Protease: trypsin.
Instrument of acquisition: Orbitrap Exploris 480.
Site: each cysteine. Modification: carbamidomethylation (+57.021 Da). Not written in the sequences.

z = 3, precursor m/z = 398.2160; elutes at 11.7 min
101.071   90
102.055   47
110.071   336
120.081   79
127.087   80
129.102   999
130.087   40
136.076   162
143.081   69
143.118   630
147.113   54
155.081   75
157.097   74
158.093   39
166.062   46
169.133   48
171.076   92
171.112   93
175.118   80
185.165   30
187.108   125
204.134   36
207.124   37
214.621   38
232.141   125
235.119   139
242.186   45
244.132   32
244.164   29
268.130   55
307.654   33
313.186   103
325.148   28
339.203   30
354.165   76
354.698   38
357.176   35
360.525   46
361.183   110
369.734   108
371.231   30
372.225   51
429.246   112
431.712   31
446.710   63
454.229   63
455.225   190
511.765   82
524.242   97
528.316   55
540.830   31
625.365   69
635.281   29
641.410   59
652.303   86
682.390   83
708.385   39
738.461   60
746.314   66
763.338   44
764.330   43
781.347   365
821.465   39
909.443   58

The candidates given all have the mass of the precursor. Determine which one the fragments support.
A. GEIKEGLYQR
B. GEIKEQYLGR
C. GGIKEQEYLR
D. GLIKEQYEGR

Which one? D, GLIKEQYEGR. Number of matched b and y ions: 1 for A, 2 for B, 1 for C and 10 for D.

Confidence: firm, 99%
Marked peaks: 143.12 is a2; 781.35 is y6; 455.23 is y7 2+; 136.08 is imm(Y); 232.14 is y2; 361.18 is y3; 524.24 is y4; 171.11 is b2; 101.07 is imm(Q); 652.30 is y5; 511.77 is y8 2+; 175.12 is y1; 446.71 is y7-NH3 2+; 909.44 is y7; 102.06 is imm(E); 763.34 is y6-H2O; 158.09 is y1-NH3; 371.23 is int(IKE); 635.28 is y5-NH3